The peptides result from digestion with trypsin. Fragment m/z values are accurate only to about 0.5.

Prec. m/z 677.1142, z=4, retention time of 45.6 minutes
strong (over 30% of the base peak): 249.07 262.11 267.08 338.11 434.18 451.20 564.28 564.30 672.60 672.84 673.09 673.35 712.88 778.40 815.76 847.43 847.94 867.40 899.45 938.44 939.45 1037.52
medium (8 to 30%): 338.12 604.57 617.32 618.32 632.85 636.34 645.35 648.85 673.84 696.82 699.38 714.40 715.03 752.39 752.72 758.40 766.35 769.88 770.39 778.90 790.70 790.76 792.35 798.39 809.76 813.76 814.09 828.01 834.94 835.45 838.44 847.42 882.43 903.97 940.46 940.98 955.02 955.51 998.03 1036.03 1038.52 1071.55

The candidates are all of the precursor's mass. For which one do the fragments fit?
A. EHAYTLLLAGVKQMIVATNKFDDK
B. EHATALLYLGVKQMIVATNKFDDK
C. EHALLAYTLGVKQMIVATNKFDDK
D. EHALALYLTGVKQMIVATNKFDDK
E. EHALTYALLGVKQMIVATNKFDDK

Candidate C: EHALLAYTLGVKQMIVATNKFDDK. Series b and y, matched ions: 19 for A, 18 for B, 26 for C, 21 for D and 21 for E.

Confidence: 0.99
Marked peaks:
867.40: y7
672.84: p-H2O⁴⁺
712.88: b13²⁺
1037.52: y9
938.44: y8
262.11: y2
778.40: b14²⁺
451.20: b4
338.11: b3
847.94: y15²⁺
815.76: b22³⁺
249.07: b2-H2O
564.28: b5
267.08: b2
899.45: b8
903.97: y16²⁺
798.39: b7
715.03: y19³⁺
766.35: y6
1036.03: y18²⁺
814.09: y22³⁺
1071.55: y19²⁺
648.85: b12²⁺
617.32: b6-H2O
1038.52: y9 13C
752.72: y20³⁺
834.94: b15²⁺